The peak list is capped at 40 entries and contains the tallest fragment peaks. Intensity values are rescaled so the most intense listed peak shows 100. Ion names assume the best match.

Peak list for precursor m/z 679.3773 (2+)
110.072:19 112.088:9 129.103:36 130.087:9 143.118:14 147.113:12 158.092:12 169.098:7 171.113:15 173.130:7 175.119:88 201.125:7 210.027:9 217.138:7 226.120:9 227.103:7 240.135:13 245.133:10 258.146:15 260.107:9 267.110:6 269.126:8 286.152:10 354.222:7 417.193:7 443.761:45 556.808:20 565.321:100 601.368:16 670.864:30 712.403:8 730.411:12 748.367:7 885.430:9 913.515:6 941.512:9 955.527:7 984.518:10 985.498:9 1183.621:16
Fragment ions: 175.119 is y1+, 601.368 is y5+, 730.411 is y6+, 443.761 is y7++, 565.321 is y9++, 941.512 is b8+, 1183.621 is b10+, 158.092 is y1-NH3+, 286.152 is y2-H2O+, 712.403 is y6-H2O+, 984.518 is y8-NH3+, 556.808 is y9-NH3++, 201.125 is a2+, 913.515 is a8+, 670.864 is precursor-NH3++, 112.088 is R-NH3 immonium
Top candidate: LDKDREAILER
Confidence: 0.99
Competing matches: none close
Chemical formula: C57H100N18O20; Precursor mass error: +2.9 ppm; Explained intensity: 61%; Bond coverage: 6 of 10; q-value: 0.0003; Organism: Neurospora crassa; Stretches of unproven order: L1-D2, K3-D4, A7-I8, L9-E10

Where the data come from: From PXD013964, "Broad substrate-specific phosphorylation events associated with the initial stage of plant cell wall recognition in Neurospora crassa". Sample from Neurospora crassa. Recorded for this sample: strain: FGSC 2489; genotype: wild type; medium: Vogel's salts, pre-grown on 2% sucrose; treatment: D-galacturonic acid + L-rhamnose; dose: 1 mM each; time: 2 minute. For digestion, trypsin was used. Note that the instrument was Q Exactive.